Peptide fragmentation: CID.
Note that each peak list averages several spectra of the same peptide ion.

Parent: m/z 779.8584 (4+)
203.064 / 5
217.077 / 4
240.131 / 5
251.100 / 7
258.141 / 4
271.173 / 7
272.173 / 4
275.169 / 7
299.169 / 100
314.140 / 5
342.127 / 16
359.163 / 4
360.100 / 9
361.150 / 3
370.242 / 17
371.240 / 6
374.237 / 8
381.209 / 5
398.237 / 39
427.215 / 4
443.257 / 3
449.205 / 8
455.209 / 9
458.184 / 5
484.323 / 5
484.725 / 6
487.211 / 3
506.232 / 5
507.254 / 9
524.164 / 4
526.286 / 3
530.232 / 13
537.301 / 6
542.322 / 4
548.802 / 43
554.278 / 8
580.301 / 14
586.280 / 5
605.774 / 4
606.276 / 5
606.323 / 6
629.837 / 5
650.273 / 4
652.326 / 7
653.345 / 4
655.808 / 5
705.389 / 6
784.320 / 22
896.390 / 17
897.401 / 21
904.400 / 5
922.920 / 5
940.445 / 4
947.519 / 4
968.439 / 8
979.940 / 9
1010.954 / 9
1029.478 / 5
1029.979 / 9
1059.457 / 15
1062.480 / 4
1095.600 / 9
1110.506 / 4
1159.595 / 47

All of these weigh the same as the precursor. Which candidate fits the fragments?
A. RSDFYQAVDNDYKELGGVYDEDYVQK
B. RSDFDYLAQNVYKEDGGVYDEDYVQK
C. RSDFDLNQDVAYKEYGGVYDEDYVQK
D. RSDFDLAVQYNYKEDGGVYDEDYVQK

It's B: RSDFDYLAQNVYKEDGGVYDEDYVQK. b and y ions matched in the spectrum: 12 for A, 21 for B, 12 for C and 13 for D.

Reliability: very strong
Labelled peaks: y2-NH3+ (258.14); y2+ (275.17); int(AQN) (314.14); b3+ (359.16); int(DED) (360.10); y3+ (374.24); b7++ (449.21); b8++ (484.73); b4+ (506.23); y8++ (530.23); y4+ (537.30); b10++ (605.77); b10++ iso1 (606.28); y5+ (652.33); b6+ (784.32); y7+ (896.39); b7+ (897.40); y15++ (904.40); b15++ (922.92); a8+ (940.45); b8+ (968.44); b17++ (979.94); y17++ (1010.95); b18++ (1029.48); b18++ iso1 (1029.98); y8+ (1059.46); y19++ (1110.51)